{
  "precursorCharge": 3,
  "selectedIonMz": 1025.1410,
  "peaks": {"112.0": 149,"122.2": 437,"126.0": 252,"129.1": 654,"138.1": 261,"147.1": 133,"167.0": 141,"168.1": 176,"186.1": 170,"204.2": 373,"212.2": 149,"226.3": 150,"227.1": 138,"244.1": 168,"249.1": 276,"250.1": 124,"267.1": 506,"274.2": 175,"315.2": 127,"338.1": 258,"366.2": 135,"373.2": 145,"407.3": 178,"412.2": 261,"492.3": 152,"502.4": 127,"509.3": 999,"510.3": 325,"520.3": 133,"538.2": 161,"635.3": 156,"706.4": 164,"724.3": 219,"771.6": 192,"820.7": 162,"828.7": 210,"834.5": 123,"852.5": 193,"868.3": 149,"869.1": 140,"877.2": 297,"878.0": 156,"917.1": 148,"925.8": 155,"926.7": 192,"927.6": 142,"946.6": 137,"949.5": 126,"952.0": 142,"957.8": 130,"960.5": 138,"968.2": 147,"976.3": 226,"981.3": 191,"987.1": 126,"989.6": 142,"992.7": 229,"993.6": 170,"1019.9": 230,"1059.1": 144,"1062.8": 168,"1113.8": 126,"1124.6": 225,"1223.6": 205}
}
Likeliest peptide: EHASIDAQSGAGVPNPSTSAS[Phospho]PKKS[Phospho]PPPAK, less likely; alternatively EHASIDAQSGAGVPNPS[Phospho]TSAS[Phospho]PKKSPPPAK, less likely; alternatively EHASIDAQSGAGVPNPSTS[Phospho]AS[Phospho]PKKSPPPAK, less likely; alternatively EHASIDAQSGAGVPNPSTS[Phospho]ASPKKS[Phospho]PPPAK, less likely
Measured neutral mass: 3072.401 Da
Fragment matches, assuming the first: 129.1 [y1-H2O], 147.1 [y1], 249.1 [b2-H2O], 267.1 [b2], 315.2 [y3], 338.1 [b3], 407.3 [b4-H2O], 412.2 [y4], 492.3 [y5-NH3], 509.3 [y5], 510.3 [y5 M+1], 520.3 [b5-H2O], 538.2 [b5], 635.3 [b6-H2O], 706.4 [y7-H3PO4 or b7-H2O], 724.3 [b7], 771.6 [y15-H3PO4^2], 820.7 [y15^2], 828.7 [y16-H3PO4^2], 834.5 [y8-H3PO4 or b8-H2O], 852.5 [b8], 877.2 [y17-H3PO4^2 or y16^2], 992.7 [p-H3PO4^3], 1124.6 [b12], 1223.6 [b13]

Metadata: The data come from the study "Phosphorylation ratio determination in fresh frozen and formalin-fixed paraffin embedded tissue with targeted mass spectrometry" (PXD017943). Source organism: Homo sapiens. Experimental condition: material: formalin-fixed paraffin-embedded brain tissue; clinical group: normal brain. These spectra were measured on Orbitrap Fusion Lumos. Fragment tolerance: 0.5 m/z.